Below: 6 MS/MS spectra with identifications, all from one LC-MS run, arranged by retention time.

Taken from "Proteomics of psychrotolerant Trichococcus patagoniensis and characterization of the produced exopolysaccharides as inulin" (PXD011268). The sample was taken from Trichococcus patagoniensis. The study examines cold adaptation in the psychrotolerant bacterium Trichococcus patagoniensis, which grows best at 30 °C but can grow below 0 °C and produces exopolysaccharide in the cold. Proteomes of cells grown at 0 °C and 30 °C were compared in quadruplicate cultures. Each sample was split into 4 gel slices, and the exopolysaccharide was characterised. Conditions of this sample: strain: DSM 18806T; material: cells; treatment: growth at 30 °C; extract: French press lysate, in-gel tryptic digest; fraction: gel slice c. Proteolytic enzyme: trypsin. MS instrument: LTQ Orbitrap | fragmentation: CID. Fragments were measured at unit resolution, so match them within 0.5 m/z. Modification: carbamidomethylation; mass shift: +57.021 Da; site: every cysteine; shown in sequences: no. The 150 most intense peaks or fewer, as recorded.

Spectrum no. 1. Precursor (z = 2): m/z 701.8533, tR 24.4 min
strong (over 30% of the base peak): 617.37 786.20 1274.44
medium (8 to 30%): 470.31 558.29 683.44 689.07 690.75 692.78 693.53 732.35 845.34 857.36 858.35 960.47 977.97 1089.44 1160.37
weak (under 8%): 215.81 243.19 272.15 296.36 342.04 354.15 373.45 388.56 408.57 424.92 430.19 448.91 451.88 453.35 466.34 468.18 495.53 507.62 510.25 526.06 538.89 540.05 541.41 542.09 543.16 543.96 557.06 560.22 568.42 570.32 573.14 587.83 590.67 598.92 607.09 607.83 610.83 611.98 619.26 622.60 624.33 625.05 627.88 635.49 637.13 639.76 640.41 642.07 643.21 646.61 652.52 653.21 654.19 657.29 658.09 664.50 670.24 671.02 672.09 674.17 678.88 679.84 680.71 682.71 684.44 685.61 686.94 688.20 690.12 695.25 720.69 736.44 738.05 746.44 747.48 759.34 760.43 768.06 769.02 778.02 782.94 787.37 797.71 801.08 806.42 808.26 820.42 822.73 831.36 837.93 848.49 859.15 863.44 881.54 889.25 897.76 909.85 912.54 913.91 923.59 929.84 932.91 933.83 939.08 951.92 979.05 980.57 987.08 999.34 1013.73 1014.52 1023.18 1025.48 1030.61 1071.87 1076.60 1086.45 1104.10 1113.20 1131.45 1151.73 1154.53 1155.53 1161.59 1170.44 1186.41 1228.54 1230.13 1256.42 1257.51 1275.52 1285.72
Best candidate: KNAEDIDFPTPR [high]
Molecular formula: C61H95N17O21; Source protein: Glycosyl transferase family 1 (C8U37_10243, A0A2T5IQ76); Location: 242-253; Measured neutral mass: 1401.692 Da
Fragment assignments: y2 272.15; y4 470.31; b5 558.29; y5 617.37; b6-H2O 653.21; parent-H2O++ 692.78; y6 732.35; b7 786.20; b7 iso1 787.37; y7 845.34; y8 960.47; y9 1089.44; b10 1131.45; y10 1160.37; b11 1228.54; y11 1274.44; y11 iso1 1275.52

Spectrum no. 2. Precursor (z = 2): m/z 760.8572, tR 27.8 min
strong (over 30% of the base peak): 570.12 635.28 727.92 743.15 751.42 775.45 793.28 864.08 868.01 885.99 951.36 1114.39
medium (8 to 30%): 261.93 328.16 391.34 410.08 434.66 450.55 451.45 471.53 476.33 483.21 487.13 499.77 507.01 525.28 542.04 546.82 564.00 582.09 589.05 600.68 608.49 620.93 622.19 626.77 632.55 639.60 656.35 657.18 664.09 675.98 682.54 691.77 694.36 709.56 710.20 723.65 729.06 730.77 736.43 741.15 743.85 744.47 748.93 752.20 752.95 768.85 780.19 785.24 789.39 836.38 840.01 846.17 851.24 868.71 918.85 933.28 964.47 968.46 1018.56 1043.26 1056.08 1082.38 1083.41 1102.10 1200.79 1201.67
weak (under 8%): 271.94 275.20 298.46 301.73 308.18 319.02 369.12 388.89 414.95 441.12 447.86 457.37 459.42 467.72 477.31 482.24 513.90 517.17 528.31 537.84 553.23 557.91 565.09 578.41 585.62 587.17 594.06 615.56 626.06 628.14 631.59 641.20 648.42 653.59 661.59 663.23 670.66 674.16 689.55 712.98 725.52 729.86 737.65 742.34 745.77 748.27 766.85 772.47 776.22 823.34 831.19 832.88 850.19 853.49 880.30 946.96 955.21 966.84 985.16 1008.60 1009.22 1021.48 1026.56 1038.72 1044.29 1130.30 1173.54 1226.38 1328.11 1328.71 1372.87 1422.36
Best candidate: VGYSYSAGTPFESR [high]
Molecular formula: C68H97N17O23; Source protein: Energy-coupling factor transporter ATP-binding protein EcfA2 (C8U37_1142, A0A2T5IHF2); Location: 8-21; Measured neutral mass: 1519.700 Da
Fragment assignments: y2 261.93; y3 391.34; y9++ 476.33; b5 570.12; y5 635.28; b7-H2O 710.20; y6 736.43; parent-H2O++ 751.42; b8 785.24; y7 793.28; y8 864.08; y9 951.36; y10 1114.39; b11 1130.30

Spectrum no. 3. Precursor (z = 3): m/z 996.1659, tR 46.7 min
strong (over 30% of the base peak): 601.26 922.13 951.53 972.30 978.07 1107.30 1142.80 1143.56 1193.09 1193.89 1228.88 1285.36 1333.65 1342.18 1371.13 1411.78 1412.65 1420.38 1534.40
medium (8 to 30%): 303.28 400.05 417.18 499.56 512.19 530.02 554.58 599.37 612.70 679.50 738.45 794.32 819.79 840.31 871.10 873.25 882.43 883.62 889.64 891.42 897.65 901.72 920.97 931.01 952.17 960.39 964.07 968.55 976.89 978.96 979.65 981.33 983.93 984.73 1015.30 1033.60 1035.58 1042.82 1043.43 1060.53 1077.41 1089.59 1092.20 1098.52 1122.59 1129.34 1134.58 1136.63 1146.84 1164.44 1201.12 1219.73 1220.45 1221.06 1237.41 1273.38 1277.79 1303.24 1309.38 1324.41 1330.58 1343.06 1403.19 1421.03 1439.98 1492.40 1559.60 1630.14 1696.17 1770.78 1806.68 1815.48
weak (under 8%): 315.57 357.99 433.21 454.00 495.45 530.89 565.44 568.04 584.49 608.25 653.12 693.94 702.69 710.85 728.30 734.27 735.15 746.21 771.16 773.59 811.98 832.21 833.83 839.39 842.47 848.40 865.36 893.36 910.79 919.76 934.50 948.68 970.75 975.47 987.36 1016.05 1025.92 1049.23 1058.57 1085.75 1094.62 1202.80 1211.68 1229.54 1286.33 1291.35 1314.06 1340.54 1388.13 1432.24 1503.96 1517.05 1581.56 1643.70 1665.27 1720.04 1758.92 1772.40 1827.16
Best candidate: KM[Oxidation]YATDQENVLWAEYLNQATALNGVK [high]
Molecular formula: C132H204N34O43S; Source protein: Phosphoribosylaminoimidazole-succinocarboxamide synthase (purC, A0A2T5IIL1); Location: 14-39; Measured neutral mass: 2985.476 Da
Fragment assignments: y3 303.28; y4-NH3 400.05; y4 417.18; y5-H2O 512.19; y6 601.26; y13++ 710.85; b14++ 848.40; b15-H2O++ 920.97; y10 1015.30; b17++ 1043.43; b18-H2O++ 1098.52; b18++ 1107.30; b19++ 1142.80; b21++ 1228.88; b22++ 1285.36; b11 1309.38; b23-H2O++ 1333.65; b24++ 1371.13; b25-H2O++ 1411.78; b25++ or y13 1420.38

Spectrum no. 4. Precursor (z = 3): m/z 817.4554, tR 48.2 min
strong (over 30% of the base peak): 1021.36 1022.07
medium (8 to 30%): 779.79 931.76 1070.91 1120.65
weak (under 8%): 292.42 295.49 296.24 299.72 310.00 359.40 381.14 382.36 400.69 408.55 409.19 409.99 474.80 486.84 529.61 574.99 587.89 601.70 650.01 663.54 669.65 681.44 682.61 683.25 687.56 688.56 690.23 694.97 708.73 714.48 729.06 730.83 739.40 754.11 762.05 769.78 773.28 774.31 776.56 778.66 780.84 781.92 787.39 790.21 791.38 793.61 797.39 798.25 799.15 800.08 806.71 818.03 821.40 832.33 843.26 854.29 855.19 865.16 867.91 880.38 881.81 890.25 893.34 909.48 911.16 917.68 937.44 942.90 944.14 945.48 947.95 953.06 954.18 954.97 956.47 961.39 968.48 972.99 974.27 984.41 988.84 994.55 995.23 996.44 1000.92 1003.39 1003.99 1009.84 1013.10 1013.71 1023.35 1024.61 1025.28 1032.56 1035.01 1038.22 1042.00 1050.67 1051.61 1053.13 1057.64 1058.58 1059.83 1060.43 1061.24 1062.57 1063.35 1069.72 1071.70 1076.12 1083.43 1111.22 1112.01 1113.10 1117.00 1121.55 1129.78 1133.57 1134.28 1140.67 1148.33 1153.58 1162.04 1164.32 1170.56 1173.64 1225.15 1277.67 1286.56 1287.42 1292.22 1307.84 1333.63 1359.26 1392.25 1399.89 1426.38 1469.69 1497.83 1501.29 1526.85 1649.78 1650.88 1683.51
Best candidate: LPVVPANMQTILDEELAEKLAR [high]
Molecular formula: C108H184N28O34S; Source protein: GMP reductase (guaC, A0A2T5IK28); Location: 37-58; Measured neutral mass: 2449.344 Da
Fragment assignments: b4 409.19; b4 iso1 409.99; y18+++ 681.44; y19+++ 714.48; y21+++ 779.79; y15++ 880.38; y16++ 937.44; y18++ 1021.36; b10 1051.61; y19++ 1070.91; y20++ 1120.65; y10 1173.64

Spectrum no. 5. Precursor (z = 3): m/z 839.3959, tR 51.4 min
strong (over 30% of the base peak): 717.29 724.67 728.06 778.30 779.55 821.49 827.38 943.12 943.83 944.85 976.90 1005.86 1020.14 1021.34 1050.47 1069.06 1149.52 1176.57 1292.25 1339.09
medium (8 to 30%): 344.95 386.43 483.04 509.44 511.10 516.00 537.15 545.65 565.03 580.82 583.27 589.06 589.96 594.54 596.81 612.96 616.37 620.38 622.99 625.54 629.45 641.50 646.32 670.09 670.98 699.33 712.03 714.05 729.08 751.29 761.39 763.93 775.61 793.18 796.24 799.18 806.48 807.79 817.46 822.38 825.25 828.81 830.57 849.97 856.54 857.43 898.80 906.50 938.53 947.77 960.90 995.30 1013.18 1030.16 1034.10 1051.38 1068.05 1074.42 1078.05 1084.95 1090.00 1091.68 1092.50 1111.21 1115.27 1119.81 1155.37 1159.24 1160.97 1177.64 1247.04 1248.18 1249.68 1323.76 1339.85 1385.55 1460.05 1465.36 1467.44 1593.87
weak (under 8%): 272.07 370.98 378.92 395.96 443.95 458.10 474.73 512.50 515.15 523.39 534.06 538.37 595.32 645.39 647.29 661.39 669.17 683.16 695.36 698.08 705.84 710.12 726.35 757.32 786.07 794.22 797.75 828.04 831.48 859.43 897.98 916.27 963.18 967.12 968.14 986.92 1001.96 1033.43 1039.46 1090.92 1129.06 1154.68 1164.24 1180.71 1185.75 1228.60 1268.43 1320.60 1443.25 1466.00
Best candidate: TDNQGLFEYSLASFSQYGM[Oxidation]TLK [high]
Molecular formula: C112H166N26O38S; Source protein: tRNA (guanine-N(7)-)-methyltransferase (trmB, A0A2T5IQW2); Location: 153-174; Measured neutral mass: 2515.166 Da
Fragment assignments: b5 516.00; y9++ 545.65; y5 565.03; y10++ 589.06; b12++ 670.09; y6-H2O 710.12; y13++ 724.67; y6 728.06; y6 iso1 729.08; b14-H2O++ 778.30; y14++ 806.48; b15++ 830.57; y8 943.12; y16++ 944.85; b17++ 976.90; b9 1068.05; b10 1155.37; b21-H2O++ 1176.57; y11 1248.18; b11 1268.43

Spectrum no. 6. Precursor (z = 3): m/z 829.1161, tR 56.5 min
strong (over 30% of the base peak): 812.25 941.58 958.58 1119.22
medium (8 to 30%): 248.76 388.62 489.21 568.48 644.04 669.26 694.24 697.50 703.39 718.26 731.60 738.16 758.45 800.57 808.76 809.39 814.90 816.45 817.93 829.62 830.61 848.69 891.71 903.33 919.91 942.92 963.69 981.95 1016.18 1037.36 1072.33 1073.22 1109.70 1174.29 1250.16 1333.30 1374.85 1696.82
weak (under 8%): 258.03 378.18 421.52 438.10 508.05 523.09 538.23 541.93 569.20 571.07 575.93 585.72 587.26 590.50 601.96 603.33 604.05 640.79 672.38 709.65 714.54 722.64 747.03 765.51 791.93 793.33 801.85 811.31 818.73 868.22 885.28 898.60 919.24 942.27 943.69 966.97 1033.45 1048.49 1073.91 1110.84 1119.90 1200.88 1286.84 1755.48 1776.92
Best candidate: FTAANVVSLFTVKDLNYLAEGGR [high]
Molecular formula: C113H177N29O34; Source protein: DegV family protein with EDD domain (C8U37_1107, A0A2T5IJW6); Location: 150-172; Measured neutral mass: 2484.326 Da
Fragment assignments: y5 489.21; b6-NH3 587.26; b7 703.39; y13++ 718.26; y7 765.51; y14++ 791.93; y15++ 848.69; b9 903.33; y17++ 941.58; b17++ 942.92; b10-NH3 1033.45; y21++ 1119.22